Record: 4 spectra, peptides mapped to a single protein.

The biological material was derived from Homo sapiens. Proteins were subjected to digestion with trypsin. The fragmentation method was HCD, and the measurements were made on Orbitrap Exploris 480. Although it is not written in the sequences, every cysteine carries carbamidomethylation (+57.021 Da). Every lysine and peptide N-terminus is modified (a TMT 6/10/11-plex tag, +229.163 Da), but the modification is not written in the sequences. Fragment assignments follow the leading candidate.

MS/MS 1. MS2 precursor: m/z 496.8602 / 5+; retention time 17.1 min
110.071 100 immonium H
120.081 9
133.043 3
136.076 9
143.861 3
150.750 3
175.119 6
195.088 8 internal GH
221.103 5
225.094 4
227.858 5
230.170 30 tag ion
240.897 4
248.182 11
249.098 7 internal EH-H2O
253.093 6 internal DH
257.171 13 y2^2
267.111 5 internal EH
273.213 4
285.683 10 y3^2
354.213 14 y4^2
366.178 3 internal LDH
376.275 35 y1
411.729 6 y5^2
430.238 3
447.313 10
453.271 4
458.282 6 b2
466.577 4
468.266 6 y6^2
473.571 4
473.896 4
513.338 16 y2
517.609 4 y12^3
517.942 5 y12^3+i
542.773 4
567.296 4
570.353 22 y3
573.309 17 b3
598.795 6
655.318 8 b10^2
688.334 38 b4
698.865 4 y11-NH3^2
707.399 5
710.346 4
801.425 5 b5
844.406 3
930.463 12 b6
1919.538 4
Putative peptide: LDDDLEHQGGHVLDHGHK
Probability: 99%
Competing matches: -

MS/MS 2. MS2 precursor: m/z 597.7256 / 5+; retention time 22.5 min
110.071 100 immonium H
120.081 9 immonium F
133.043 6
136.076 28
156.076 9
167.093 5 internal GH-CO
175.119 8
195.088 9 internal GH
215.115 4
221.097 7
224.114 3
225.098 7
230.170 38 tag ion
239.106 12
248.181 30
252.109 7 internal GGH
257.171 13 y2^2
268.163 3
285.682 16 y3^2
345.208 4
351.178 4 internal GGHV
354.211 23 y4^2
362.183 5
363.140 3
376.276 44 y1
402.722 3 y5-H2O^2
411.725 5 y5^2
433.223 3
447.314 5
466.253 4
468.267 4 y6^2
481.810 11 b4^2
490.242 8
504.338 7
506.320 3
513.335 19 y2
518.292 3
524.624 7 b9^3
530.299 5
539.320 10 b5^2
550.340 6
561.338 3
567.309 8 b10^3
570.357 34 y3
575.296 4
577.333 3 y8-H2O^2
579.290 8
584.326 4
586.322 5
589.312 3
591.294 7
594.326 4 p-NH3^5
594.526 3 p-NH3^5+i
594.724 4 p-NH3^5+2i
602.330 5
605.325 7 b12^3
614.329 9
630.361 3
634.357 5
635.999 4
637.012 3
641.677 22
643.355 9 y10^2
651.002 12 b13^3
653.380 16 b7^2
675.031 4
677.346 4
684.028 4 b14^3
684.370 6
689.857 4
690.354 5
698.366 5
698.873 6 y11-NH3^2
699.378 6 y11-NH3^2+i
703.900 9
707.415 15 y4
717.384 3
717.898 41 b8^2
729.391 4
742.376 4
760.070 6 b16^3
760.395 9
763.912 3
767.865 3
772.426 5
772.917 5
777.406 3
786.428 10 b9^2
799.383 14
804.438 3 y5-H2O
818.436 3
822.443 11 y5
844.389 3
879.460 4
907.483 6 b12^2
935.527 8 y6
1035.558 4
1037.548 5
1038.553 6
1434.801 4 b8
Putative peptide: FKLDDDLEHQGGHVLDHGHK
Probability: 99%
Competing matches: -

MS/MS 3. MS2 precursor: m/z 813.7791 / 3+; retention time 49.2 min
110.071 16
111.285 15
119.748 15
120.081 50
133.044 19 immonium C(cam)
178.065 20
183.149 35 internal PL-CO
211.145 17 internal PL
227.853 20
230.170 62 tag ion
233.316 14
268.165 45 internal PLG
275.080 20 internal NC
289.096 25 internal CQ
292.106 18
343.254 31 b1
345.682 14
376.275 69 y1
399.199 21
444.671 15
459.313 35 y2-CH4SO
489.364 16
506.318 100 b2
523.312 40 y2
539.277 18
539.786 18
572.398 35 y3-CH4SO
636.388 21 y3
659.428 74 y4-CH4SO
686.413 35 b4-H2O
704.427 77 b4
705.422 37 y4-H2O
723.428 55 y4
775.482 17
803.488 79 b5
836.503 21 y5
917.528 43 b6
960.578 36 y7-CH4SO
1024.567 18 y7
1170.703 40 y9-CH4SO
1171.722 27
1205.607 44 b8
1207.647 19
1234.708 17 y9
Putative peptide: IYPTVNCQPLGMISLM[Oxidation]K
Probability: 99%
Competing matches: -

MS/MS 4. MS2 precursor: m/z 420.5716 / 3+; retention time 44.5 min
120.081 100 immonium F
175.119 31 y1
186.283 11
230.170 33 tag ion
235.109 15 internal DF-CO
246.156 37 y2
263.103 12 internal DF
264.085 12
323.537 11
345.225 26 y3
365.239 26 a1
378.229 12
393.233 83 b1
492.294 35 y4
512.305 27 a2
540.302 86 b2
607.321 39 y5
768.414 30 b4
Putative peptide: YFIDFVAR
Probability: 99%
Competing matches: -

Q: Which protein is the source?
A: Kininogen-1 (KNG1, P01042).

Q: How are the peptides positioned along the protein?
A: YFIDFVAR (317-324), IYPTVNCQPLGMISLMK (364-380), FKLDDDLEHQGGHVLDHGHK (477-496), LDDDLEHQGGHVLDHGHK (479-496).

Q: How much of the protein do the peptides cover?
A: covered=45; length=644 residues; coverage=7%